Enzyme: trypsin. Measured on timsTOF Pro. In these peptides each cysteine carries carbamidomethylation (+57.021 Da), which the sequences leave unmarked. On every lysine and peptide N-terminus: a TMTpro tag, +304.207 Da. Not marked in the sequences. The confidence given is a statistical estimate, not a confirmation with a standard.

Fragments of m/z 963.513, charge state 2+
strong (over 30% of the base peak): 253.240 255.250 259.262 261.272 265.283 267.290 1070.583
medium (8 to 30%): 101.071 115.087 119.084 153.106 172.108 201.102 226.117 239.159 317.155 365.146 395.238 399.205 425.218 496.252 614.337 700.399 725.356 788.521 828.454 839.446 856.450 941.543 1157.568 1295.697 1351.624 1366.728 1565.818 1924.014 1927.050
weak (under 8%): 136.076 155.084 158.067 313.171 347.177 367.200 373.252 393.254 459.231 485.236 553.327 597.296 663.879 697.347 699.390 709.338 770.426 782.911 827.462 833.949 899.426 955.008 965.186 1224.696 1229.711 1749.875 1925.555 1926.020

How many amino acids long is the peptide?
It has 14 residues.

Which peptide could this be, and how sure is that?
FTFQLEPQAQATQI
Posterior probability: 99%

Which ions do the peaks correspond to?
b6	1070.583
b5	941.543
y8	856.450
b4	828.454
b9	1366.728
b11	1565.818
int PQAQA	496.252
b3	700.399
b8	1295.697
imm. Q	101.071
int PQAQAT	597.296
p	1926.020
b2	553.327
p-NH3++	955.008

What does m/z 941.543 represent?
The peak at m/z 941.543 is b5: the first 5 residues (FTFQL), charge 1+.

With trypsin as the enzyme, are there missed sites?
It has none.

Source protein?
Coiled-coil domain-containing protein 22 (Ccdc22, A0A061HUX4), residues 299 to 312 (not unique: other genes encoding it, 3).

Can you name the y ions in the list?
y8.